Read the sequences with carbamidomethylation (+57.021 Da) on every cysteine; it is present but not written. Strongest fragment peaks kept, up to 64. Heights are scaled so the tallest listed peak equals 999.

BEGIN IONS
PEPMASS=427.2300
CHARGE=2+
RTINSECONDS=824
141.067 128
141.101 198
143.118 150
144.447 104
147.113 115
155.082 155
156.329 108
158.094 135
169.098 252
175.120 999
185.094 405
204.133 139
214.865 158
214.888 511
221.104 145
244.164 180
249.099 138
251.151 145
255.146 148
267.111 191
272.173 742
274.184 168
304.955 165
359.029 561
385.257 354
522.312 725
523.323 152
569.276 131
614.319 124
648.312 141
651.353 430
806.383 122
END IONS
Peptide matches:
1) TTEHLPR | very strong, 99%
Formula: C36H60N12O12
Mass error: +0.1 ppm
Backbone bonds with an ion: 4 of 6
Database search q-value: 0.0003
Species: Mycobacterium tuberculosis
Precursor neutral mass: 852.445 Da
Order not fixed by the main ion series: T1-E3
Annotation: 175.120 = y1 | 272.173 = y2 | 385.257 = y3 | 522.312 = y4 | 158.094 = y1-NH3 | 255.146 = y2-NH3 | 185.094 = b2-H2O | 249.099 = internal EH-H2O | 251.151 = internal HL | 267.111 = internal EH

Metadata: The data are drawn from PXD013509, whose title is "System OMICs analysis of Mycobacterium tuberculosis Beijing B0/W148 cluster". The origin of the sample is Mycobacterium tuberculosis. Conditions of this sample: material: cells; medium: Middlebrook 7H9 with OADC; extract: whole-cell lysate, in-gel trypsin digest. The protease used was trypsin. What were the spectra measured on? Q Exactive.